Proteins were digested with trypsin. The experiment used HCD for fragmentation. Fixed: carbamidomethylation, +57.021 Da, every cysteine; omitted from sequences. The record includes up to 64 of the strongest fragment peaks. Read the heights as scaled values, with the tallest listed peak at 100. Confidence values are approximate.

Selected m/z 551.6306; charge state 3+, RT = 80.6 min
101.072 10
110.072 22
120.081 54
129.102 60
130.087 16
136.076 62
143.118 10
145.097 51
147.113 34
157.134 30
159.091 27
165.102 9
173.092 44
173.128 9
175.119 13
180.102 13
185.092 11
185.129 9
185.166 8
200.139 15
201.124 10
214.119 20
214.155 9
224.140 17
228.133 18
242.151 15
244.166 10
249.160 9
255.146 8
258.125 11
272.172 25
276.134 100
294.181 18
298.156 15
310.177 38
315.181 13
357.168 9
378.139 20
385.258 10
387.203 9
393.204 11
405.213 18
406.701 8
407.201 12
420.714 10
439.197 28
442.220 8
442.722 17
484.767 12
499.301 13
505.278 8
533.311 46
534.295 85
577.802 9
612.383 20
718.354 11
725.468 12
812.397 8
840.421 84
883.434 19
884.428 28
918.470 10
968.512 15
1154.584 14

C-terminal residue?
Residue: arginine (R).

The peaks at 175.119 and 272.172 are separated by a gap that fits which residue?
The gap equals 97.053 and corresponds to proline (P), which has a residue mass of 97.053.

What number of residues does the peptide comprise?
14 residues.

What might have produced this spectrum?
{"TAVNIWKPEDNIPR": 0.99}

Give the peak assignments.
175.119 -> y1+, 272.172 -> y2+, 385.258 -> y3+, 499.301 -> y4+, 840.421 -> y7+, 420.714 -> y7++, 968.512 -> y8+, 484.767 -> y8++, 173.092 -> b2+, 1154.584 -> b10+, 577.802 -> b10++, 255.146 -> y2-NH3+, 145.097 -> a2+, 244.166 -> a3+, 159.091 -> immonium W

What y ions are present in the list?
y1, y2, y3, y4, y7 and y8.

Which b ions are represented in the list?
b2 and b10.

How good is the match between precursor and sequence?
Taking 551.6300 as the calculated m/z, the error equals +1.1 ppm.